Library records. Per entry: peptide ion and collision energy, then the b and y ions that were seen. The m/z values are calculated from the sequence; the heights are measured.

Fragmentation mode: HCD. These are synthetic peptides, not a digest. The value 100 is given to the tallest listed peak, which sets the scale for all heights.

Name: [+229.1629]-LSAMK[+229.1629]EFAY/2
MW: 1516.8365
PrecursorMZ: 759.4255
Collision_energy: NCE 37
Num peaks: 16
182.081 7 y1
253.118 3 y2
343.254 50 b1
430.286 34 b2
495.315 26 b5^2
501.323 37 b3
559.836 100 b6^2
632.364 36 b4
633.370 96 b7^2
668.889 59 b8^2
886.487 25 y5
989.622 2 b5
1017.528 20 y6
1088.565 21 y7
1118.664 4 b6
1175.597 61 y8

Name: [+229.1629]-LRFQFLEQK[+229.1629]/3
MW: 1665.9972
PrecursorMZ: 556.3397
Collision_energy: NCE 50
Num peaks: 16
250.181 59 b2^2
323.716 11 b3^2
343.254 75 b1
376.276 98 y1
387.745 39 b4^2
461.279 20 b5^2
499.355 23 b2
504.334 66 y2
517.821 11 b6^2
582.342 7 b7^2
633.377 43 y3
646.424 100 b3
774.482 23 b4
921.551 14 b5
1034.635 5 b6
1163.677 7 b7

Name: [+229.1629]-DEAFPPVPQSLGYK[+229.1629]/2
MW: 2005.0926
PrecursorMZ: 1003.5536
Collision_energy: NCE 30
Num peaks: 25
345.197 13 b1
376.276 12 y1
474.240 15 b2
511.298 3 y7^2
539.339 5 y2
545.277 39 b3
596.361 14 y3
657.885 53 y10^2
692.345 100 b4
709.445 5 y4
731.419 2 y11^2
789.398 9 b5
796.477 7 y5
886.451 2 b6
924.535 1 y6
985.519 28 b7
1021.588 60 y7
1120.656 2 y8
1217.709 10 y9
1314.762 63 y10
1410.747 1 b11
1461.830 5 y11
1532.867 2 y12
1630.831 1 b13
1661.910 1 y13

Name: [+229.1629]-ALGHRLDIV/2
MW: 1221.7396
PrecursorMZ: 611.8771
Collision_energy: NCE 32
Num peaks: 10
301.207 13 b1
382.740 10 b5^2
414.291 4 b2
439.282 4 b6^2
471.313 3 b3
496.796 100 b7^2
553.338 16 b8^2
608.372 4 b4
809.463 5 y7
922.547 7 y8

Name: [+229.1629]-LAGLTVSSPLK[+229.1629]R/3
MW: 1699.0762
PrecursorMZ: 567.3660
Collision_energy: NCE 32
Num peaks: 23
175.119 41 y1
343.254 30 b1
371.760 26 y4^2
414.291 20 b2
415.276 18 y5^2
458.793 6 y6^2
471.313 12 b3
508.327 5 y7^2
558.851 12 y8^2
584.397 36 b4
615.393 5 y9^2
643.903 44 y10^2
679.422 100 y11^2
685.445 47 b5
742.514 20 y4
763.490 62 b11^2
784.513 14 b6
829.546 8 y5
871.545 11 b7
916.578 24 y6
958.577 11 b8
1015.646 9 y7
1116.694 11 y8

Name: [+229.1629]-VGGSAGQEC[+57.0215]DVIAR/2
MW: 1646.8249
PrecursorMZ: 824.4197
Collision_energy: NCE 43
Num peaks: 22
175.119 100 y1
246.156 22 y2
329.239 39 b1
359.240 16 y3
386.260 17 b2
443.282 17 b3
458.309 91 y4
530.314 28 b4
601.351 28 b5
658.372 17 b6
733.366 10 y6
786.431 17 b7
915.473 9 b8
990.467 1 y8
1047.489 4 y9
1075.504 2 b9
1118.526 4 y10
1190.531 18 b10
1205.558 1 y11
1262.579 2 y12
1289.599 2 b11
1319.601 7 y13

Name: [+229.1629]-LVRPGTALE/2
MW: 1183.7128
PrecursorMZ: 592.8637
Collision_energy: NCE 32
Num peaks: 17
148.060 20 y1
261.145 32 y2
332.182 2 y3
343.254 25 b1
348.242 2 b4^2
376.753 5 b5^2
427.276 13 b6^2
442.323 14 b2
462.795 49 b7^2
519.337 100 b8^2
587.304 19 y6
598.424 12 b3
743.405 4 y7
842.473 17 y8
853.546 2 b6
924.583 6 b7
1037.667 3 b8

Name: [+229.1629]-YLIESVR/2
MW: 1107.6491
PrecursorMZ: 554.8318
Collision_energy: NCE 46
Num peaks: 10
175.119 100 y1
274.187 7 y2
361.219 24 y3
393.234 71 b1
490.262 8 y4
506.318 64 b2
619.402 27 b3
716.430 6 y6
748.444 23 b4
835.476 5 b5

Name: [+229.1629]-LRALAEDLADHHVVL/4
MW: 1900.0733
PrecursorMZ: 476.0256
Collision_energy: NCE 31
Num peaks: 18
132.102 21 y1
231.170 10 y2
377.760 1 b5^2
442.282 6 b6^2
478.935 10 b11^3
499.795 61 b7^2
524.621 93 b12^3
556.337 17 b8^2
557.644 45 b13^3
590.667 9 b14^3
591.856 4 b9^2
604.357 1 y5
649.369 70 b10^2
717.899 100 b11^2
719.383 4 y6
786.428 2 b12^2
998.583 2 b7
1297.731 6 b10

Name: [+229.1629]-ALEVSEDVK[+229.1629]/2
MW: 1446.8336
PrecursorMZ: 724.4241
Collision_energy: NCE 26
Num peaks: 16
301.207 22 b1
376.276 24 y1
414.291 20 b2
475.344 100 y2
543.334 29 b3
590.371 12 y3
642.402 25 b4
719.414 6 y4
729.434 6 b5
806.446 28 y5
858.477 11 b6
905.514 23 y6
973.504 73 b7
1034.557 14 y7
1072.572 11 b8
1147.641 14 y8

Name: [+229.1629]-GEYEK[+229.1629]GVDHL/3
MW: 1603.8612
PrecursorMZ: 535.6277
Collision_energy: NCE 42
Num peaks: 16
132.102 4 y1
269.161 41 y2
287.192 7 b1
384.188 8 y3
416.234 29 b2
449.271 1 y6^2
483.256 1 y4
533.303 22 b5^2
540.278 2 y5
561.813 50 b6^2
579.298 16 b3
611.348 18 b7^2
659.846 4 y9^2
668.861 100 b8^2
708.340 11 b4
737.391 1 b9^2

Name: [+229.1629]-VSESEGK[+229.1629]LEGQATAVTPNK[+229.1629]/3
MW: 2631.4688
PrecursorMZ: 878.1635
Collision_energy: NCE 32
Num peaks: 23
329.239 27 b1
376.276 27 y1
545.313 9 b3
587.371 100 y3
644.879 9 b8^2
688.419 55 y4
709.401 36 b9^2
737.911 9 b10^2
761.388 9 b5
787.488 18 y5
801.941 45 b11^2
837.459 36 b12^2
858.525 18 y6
887.983 27 b13^2
923.502 55 b14^2
936.551 18 y14^2
959.572 18 y7
973.036 45 b15^2
1023.560 36 b16^2
1030.609 18 y8
1044.589 9 y16^2
1152.626 27 y18^2
1215.689 18 y10

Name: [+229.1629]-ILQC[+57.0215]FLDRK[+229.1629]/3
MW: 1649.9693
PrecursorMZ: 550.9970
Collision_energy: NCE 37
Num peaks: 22
266.692 100 y2^2
324.206 3 y3^2
343.254 38 b1
376.276 35 y1
380.748 3 y4^2
454.282 7 y5^2
456.338 32 b2
532.377 17 y2
534.297 7 y6^2
584.397 52 b3
598.326 16 y7^2
638.358 9 b8^2
654.868 62 y8^2
744.428 41 b4
760.488 2 y4
891.496 22 b5
907.556 3 y5
1004.580 4 b6
1067.587 5 y6
1119.607 24 b7
1195.646 3 y7
1308.730 2 y8